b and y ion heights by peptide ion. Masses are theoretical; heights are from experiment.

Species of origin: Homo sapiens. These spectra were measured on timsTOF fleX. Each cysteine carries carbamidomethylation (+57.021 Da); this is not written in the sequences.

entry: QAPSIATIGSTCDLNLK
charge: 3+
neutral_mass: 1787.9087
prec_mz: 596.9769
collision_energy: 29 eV
masses: [374.2398,432.2182,487.3239,497.2718,504.2449,560.7870,568.3090,602.3508,669.3566,762.3815,782.4407,839.4622,863.4291,950.4612,1007.4826,1120.5667,1221.6144]
heights: [42,33,18,25,67,63,34,54,25,100,45,8,81,33,71,48,38]
assignment: ["y(3)","y(7)²⁺","y(4)","b(5)","y(9)²⁺","y(10)²⁺","b(6)","y(5)","b(7)","y(6)","b(8)","b(9)","y(7)","y(8)","y(9)","y(10)","y(11)"]

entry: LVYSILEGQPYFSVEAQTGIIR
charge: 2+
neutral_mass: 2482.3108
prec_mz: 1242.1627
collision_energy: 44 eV
masses: [458.3085,559.3562,689.4232,758.4519,818.4658,875.4873,887.4945,986.5629,1003.5459,1073.5950,1480.7794]
heights: [17,38,7,36,100,37,35,39,8,32,17]
assignment: ["y(4)","y(5)","b(6)","y(7)","b(7)","b(8)","y(8)","y(9)","b(9)","y(10)","y(13)"]

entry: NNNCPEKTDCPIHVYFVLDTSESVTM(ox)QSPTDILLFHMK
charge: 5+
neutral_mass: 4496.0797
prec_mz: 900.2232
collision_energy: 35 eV
masses: [415.2122,537.2195,607.8337,675.3647,729.2621,788.4487,788.8967,790.8326,839.4206,888.9548,932.4708,996.9921,1040.5081,1044.9669,1091.0320,1101.5090,1148.5454,1159.0225,1205.0874,1214.6602,1317.5836]
heights: [59,85,100,58,41,81,66,29,99,78,84,77,33,62,44,67,59,69,44,64,84]
assignment: ["y(3)","b(9)²⁺","y(10)²⁺","y(5)","b(6)","y(6)","y(13)²⁺","b(13)²⁺","y(14)²⁺","y(15)²⁺","y(16)²⁺","y(17)²⁺","y(18)²⁺","b(17)²⁺","y(19)²⁺","b(18)²⁺","y(20)²⁺","b(19)²⁺","y(21)²⁺","y(10)","b(22)²⁺"]

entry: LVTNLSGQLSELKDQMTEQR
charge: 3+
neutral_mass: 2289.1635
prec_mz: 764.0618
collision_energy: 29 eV
masses: [533.2678,541.3344,739.3694,749.9092,813.9385,831.9094,875.4254,907.3938,931.9675,988.9890,1039.5128,1089.0470,1142.6052]
heights: [42,100,22,39,48,27,36,32,58,36,30,32,19]
assignment: ["y(4)","b(5)","y(12)²⁺","b(14)²⁺","b(15)²⁺","y(14)²⁺","y(15)²⁺","y(7)","y(16)²⁺","y(17)²⁺","y(18)²⁺","y(19)²⁺","b(11)"]

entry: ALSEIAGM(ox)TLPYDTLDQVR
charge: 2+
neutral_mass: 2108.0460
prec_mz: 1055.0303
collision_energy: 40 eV
masses: [401.2031,402.2459,514.2871,517.2729,585.3243,642.3457,731.4046,789.3811,846.4316,890.4288,1003.5129,1009.4949,1100.5657,1106.5476,1219.6317,1263.6289,1320.6794,1378.6559,1467.7148,1524.7363]
heights: [100,27,34,64,49,16,18,30,43,10,35,44,8,42,51,21,47,27,16,35]
assignment: ["b(4)","y(3)","b(5)","y(4)","b(6)","b(7)","y(6)","b(8)","y(7)","b(9)","b(10)","y(8)","b(11)","y(9)","y(10)","b(12)","y(11)","b(13)","y(12)","y(13)"]